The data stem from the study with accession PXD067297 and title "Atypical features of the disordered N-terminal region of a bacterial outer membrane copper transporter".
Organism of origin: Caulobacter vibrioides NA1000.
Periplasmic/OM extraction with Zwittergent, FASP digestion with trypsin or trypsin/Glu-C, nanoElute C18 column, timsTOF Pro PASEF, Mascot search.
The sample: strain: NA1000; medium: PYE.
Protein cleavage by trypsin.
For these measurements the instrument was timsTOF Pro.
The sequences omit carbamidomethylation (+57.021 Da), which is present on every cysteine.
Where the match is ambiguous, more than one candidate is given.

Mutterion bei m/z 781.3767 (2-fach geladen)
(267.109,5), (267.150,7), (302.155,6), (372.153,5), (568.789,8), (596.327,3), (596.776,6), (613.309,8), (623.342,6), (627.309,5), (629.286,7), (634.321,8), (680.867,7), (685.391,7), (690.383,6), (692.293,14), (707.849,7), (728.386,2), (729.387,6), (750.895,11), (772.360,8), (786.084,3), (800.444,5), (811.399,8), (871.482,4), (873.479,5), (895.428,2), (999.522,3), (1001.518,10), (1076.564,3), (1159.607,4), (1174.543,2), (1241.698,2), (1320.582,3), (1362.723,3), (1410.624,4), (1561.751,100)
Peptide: FFMHEAGGGVGDLPK (90%)
Mods: none
Elemental formula: C71H104N18O20S
Calculated mass: 1560.7395 Da
Bonds covered: 6 of 14
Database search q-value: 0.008
Protein: 2-polyprenyl-6-methoxyphenol hydroxylase (CCNA_00106, A0A0H3C4H9)
Residues: 400-414
Neutral mass: 1560.739 Da
Residues whose order the peaks leave open: A6-G8, G9-K15
Identified fragments:
267.150: a2
568.789: y12²⁺
634.321: y13²⁺
685.391: y7
692.293: b5
707.849: y14²⁺
999.522: y11